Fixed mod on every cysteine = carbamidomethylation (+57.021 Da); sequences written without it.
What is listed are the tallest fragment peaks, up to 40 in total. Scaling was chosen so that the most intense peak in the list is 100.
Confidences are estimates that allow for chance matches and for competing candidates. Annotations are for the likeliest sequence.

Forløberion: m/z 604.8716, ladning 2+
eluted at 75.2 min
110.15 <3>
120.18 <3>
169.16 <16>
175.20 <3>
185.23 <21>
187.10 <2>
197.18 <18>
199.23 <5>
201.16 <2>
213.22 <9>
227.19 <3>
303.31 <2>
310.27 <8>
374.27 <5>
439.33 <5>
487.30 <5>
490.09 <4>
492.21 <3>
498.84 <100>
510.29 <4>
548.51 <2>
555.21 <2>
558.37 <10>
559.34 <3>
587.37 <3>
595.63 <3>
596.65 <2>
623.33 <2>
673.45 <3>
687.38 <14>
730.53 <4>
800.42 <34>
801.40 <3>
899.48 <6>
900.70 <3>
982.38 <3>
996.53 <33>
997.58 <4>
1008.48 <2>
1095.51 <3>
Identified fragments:
m/z 175.20: y1
m/z 303.31: y2
m/z 374.27: y3
m/z 487.30: y4
m/z 558.37: y5
m/z 687.38: y6
m/z 800.42: y7
m/z 899.48: y8
m/z 996.53: y9
m/z 498.84: y9^2
m/z 213.22: b2
m/z 310.27: b3
m/z 185.23: a2
m/z 559.34: y5 isotope
m/z 801.40: y7 isotope
m/z 997.58: y9 isotope
Match: VIPVLEAIAQR - 99%
Error: -0.2 ppm
Intensity explained: 72%
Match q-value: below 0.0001
Measured neutral mass: 1207.729 Da

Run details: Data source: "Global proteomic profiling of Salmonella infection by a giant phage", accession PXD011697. Biological source: Salmonella phage SPN3US. Recorded for this sample: material: cells; medium: M9CA medium with glucose. Proteolysis: trypsin. Mass spectrometer used: Orbitrap Fusion Lumos. Expect fragment mass errors of up to 0.5 m/z.